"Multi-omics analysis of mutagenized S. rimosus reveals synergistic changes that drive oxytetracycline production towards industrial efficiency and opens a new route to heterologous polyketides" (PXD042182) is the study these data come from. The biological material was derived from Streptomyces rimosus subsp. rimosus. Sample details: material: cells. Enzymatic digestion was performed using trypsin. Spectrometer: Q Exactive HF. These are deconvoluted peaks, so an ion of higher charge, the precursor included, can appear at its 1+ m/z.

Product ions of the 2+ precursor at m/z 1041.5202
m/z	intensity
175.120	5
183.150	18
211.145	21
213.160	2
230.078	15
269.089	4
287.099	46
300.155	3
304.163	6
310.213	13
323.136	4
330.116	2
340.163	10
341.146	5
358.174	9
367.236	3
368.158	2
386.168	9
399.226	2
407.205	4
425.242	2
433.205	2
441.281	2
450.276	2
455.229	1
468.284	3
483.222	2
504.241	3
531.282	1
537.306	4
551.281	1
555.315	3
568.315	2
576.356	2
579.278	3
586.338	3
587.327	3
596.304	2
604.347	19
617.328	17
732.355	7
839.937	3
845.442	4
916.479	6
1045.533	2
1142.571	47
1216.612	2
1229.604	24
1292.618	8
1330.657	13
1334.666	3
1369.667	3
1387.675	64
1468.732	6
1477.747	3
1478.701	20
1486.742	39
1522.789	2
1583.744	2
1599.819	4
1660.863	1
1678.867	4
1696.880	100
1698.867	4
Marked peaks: y1 175.120, PI-CO internal 183.150, PI internal 211.145, IV internal 213.160, b2 230.078, b3-H2O 269.089, b3 287.099, AID internal 300.155, y2 304.163, VPI internal 310.213, a4 358.174, GVPI internal 367.236, b4-H2O 368.158, b4 386.168, y3 433.205, a5 455.229, PIVGT internal 468.284, b5 483.222, y4 504.241, PIVGTS internal 555.315, a6 568.315, b6-NH3 579.278, b6 596.304, y5 617.328, y6 732.355, y16-H2O 2+ 839.937, y7 845.442, y8 916.479, y10 1142.571, y11 1229.604, y12 1330.657, y13-H2O 1369.667, y13 1387.675, y14-H2O 1468.732, y14 1486.742, y15 1599.819, y16-H2O 1678.867, y16 1696.880
Best hit: DNGVPIVGTSPEAIDLAEER 0.99
Elemental formula: C88H144N24O34
Calculated mass: 2081.0277 Da
Mass error: -0.9 ppm
Explained intensity: 82%
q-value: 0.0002
Organism: Streptomyces rimosus
Order not shown by the fragments: D1-N2, P11-E12